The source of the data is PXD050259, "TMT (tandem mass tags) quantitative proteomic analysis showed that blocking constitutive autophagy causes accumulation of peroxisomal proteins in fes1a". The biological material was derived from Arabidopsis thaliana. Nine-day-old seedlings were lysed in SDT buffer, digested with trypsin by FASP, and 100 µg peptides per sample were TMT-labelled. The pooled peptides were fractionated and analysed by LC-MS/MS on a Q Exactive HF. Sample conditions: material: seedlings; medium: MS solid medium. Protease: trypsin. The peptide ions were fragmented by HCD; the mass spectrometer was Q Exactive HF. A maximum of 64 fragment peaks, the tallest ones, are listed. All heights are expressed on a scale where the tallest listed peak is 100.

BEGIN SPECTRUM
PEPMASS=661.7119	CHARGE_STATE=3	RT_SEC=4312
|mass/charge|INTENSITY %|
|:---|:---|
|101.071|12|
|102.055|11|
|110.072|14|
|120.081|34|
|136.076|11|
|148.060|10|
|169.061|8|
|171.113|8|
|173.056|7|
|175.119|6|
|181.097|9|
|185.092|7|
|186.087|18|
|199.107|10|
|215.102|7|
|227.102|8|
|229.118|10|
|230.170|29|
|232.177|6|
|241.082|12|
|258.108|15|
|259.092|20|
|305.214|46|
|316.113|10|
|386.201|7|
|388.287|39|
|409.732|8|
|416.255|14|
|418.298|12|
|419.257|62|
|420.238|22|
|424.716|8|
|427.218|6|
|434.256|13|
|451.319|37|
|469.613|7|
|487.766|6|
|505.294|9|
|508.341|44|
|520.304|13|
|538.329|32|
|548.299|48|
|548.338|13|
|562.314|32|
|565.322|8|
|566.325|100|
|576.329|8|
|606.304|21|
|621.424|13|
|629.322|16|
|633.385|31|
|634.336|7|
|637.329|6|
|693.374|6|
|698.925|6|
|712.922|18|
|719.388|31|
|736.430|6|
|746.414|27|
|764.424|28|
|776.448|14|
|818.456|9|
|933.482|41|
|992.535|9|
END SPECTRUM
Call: [TMTpro]-EGDLVDVAGTTIGK[TMTpro] [99%]
Formula: C74[13C]14H149N17[15N]4O29
Monoisotopic mass: 1982.1181 Da
Precursor mass error: -2.1 ppm
Explained intensity: 23%
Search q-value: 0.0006
Order not shown by the fragments: G2-D3, V7-T11
Fragment ions:
  305.21 intact tag
  508.34 y2
  933.48 b6
  451.32 y1
  719.39 b4
  606.30 b3
  434.26 b1
  621.42 y3
  102.06 imm E
  818.46 b5